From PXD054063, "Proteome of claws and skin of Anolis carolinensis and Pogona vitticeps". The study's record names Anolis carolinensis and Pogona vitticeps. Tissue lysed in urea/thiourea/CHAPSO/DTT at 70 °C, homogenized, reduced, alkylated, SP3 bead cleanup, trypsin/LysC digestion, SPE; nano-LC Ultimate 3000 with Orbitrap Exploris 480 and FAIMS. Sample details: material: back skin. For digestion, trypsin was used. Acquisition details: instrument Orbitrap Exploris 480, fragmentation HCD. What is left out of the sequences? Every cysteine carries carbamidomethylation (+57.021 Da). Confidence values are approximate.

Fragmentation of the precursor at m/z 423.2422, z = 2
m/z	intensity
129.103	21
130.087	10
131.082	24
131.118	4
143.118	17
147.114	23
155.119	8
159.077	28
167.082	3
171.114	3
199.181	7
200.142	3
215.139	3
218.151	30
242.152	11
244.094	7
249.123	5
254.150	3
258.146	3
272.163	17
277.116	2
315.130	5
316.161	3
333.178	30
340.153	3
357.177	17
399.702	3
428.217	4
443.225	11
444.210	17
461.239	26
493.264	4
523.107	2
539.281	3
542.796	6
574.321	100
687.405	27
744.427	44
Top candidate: TGILQDAK, probability 99%
Modified residues: none; Theoretical neutral mass: 844.4654 Da; Error: +5.2 ppm; Share of listed intensity explained: 89%; Bond coverage: 7 of 7; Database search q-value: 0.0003; Measured neutral mass: 844.470 Da; Stretches of unproven order: none
Peaks accounted for: y5 = 574.32, y7 = 744.43, y3 = 333.18, y2 = 218.15, b2 = 159.08, y6 = 687.41, y4 = 461.24, a2 = 131.08, y1 = 147.11, y1-H2O = 129.10, internal LQD = 357.18, b3 = 272.16, internal GI-CO = 143.12, y4-NH3 = 444.21, internal LQ = 242.15, y4-H2O = 443.23, y1-NH3 = 130.09, internal QD = 244.09, internal QDA = 315.13, internal LQDA = 428.22, internal GI = 171.11, b3-H2O = 254.15, y2-H2O = 200.14